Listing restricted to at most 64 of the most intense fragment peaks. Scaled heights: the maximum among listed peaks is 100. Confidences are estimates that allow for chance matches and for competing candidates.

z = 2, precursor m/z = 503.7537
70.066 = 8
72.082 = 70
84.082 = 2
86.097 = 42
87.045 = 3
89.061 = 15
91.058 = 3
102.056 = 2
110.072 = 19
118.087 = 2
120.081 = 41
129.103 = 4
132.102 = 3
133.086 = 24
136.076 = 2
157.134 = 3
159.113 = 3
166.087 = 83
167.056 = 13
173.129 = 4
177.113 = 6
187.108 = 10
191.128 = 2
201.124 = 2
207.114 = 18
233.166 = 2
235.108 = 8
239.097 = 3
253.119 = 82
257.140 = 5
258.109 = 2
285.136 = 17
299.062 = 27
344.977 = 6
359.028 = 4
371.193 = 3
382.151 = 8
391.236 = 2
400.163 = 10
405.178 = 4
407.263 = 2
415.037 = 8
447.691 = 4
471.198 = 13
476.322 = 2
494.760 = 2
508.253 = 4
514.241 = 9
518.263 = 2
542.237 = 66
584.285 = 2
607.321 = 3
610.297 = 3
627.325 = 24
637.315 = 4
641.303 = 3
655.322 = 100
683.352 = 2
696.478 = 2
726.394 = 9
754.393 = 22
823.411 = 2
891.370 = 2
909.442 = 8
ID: HFDAALVSF, 0.99
Calculated monoisotopic mass: 1005.4920 Da; Mass error: +0.9 ppm; Bond coverage: 7 of 8; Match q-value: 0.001; From protein: Sodium-dependent neutral amino acid transporter SLC6A17 (SLC6A17, Q9H1V8); Organism: Homo sapiens; Precursor neutral mass: 1005.493 Da
Interpreted peaks: 166.087 [y1+], 253.119 [y2+], 285.136 [b2+], 400.163 [b3+], 471.198 [b4+], 542.237 [b5+], 655.322 [b6+], 754.393 [b7+], 235.108 [y2-H2O+], 382.151 [b3-H2O+], 637.315 [b6-H2O+], 823.411 [b8-H2O+], 257.140 [a2+], 514.241 [a5+], 627.325 [a6+], 726.394 [a7+], 159.113 [VS-CO internal], 187.108 [VS internal], 258.109 [DAA internal], 371.193 [DAAL internal], 405.178 [FDAA internal], 72.082 [imm. V], 86.097 [imm. L/I], 110.072 [imm. H], 120.081 [imm. F]

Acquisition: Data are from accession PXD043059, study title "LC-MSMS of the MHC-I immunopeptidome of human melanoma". Sample source (organism): Homo sapiens. Sample conditions: extract: MHC class I immunoprecipitated peptides. The analysis was done without digesting the sample with a protease. MS instrument: orbitrap.